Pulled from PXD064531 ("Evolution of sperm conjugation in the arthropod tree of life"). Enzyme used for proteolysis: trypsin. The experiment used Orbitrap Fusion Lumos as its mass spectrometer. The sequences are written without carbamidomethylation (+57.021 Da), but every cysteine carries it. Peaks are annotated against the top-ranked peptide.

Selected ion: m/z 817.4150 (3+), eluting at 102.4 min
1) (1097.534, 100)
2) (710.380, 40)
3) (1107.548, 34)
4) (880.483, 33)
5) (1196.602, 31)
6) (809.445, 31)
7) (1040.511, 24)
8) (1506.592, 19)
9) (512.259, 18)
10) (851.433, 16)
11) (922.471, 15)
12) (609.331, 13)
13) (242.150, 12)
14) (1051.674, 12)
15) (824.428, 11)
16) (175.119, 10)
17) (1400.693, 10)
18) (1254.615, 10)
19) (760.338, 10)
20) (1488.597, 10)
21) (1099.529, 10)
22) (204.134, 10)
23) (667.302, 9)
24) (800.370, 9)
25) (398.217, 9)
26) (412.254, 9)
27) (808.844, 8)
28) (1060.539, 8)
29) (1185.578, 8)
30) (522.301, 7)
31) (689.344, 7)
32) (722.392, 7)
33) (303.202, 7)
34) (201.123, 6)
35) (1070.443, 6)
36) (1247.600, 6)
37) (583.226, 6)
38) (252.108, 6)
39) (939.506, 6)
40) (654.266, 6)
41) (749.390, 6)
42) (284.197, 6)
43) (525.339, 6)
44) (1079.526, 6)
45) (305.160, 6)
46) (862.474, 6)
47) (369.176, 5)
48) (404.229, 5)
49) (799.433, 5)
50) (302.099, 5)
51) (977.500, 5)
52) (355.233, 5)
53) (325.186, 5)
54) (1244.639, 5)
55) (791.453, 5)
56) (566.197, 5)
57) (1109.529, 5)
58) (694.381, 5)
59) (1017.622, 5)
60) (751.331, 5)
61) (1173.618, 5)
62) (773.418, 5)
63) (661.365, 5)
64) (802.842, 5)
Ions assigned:
175.119  y(1) +R
522.301  y(4) +SIF
609.331  y(5) +S
710.380  y(6) +T
809.445  y(7) +V
880.483  y(8) +A
1040.511  y(9) +C
1097.534  y(10) +G
1196.602  y(11) +V
1400.693  y(13) +GF
398.217  b(3) +FLH
512.259  b(4) +N
305.160  b(5)^2 +P
722.392  b(6) +L
851.433  b(7) +E
922.471  b(8) +A
1107.548  b(10) +QG
1254.615  b(11) +F
862.474  y(8)-H2O
1079.526  y(10)-H2O
201.123  int. VT
252.108  int. HN
325.186  int. NPL
Best candidate: FLHNPLEAQGFVGCAVTSSIFR
Probability correct: 0.99
Modified residues: only the fixed ones | Molecular formula: C111H168N30O31S | Monoisotopic mass: 2449.2213 Da | Precursor mass error: +0.8 ppm | Share of listed intensity explained: 60% | Bond coverage: 17 of 21 | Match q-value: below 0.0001 | Protein match: Methanethiol oxidase (g.33639, A0A1B6H0Q8) | Neutral mass: 2449.223 Da | Order not shown by the fragments: F1-H3, S19-F21